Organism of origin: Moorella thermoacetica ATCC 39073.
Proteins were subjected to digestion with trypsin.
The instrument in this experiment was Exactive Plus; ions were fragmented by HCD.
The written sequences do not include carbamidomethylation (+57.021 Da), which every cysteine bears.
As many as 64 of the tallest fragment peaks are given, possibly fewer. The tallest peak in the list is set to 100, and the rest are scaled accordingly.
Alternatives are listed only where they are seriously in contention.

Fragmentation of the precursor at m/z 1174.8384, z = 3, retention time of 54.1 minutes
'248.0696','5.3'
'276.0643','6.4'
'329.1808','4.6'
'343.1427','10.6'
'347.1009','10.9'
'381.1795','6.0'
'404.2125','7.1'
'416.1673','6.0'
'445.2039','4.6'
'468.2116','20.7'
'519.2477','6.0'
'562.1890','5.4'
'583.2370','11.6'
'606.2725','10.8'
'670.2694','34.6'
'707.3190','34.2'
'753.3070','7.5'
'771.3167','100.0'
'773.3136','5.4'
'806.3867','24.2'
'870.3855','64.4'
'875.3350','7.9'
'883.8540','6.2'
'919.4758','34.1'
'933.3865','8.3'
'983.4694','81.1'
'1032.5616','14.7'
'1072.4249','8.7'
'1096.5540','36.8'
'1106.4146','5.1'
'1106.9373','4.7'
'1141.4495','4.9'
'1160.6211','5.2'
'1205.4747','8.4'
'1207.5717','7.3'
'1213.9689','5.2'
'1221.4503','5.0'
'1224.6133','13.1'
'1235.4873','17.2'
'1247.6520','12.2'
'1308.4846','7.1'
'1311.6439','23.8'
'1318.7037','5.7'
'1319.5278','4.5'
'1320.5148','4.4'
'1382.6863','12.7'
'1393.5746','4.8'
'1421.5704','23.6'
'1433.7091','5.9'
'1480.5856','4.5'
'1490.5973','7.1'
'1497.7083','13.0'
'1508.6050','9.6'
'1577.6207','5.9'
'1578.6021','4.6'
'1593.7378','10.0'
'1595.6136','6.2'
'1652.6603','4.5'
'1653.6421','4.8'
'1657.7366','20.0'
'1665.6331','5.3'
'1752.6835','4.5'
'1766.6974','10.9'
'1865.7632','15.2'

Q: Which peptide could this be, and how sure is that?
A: ISCSVNNCHYWSSGNVCDASQILVTSDSM[Oxidation]SK, very strong, 99%

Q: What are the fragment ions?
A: int. SC (248.0696); int. CD (276.0643); int. SQI (329.1808); b3-18 (343.1427); int. CDA (347.1009); y3 (381.1795); y4-64 (404.2125); y4 (468.2116); y5 (583.2370); y6-64 (606.2725); y6 (670.2694); y7-64 (707.3190); y7-18 (753.3070); y7 (771.3167); y8-64 (806.3867); y8 (870.3855); b15-17^2 (875.3350); b15^2 (883.8540); y9-64 (919.4758); b16^2 (933.3865); y9 (983.4694); y10-64 (1032.5616); b9 (1072.4249); y10 (1096.5540); y11-64 (1160.6211); b21-17^2 (1205.4747); b21^2 (1213.9689); y11 (1224.6133); b10 (1235.4873); y12-64 (1247.6520); y12 (1311.6439); y13 (1382.6863); a11 (1393.5746); b11 (1421.5704); y14-64 (1433.7091); b12-18 (1490.5973); y14 (1497.7083); b12 (1508.6050); b13-18 (1577.6207); b13-17 (1578.6021); y15-64 (1593.7378); b14 (1652.6603); y15 (1657.7366); b15 (1766.6974); b16 (1865.7632)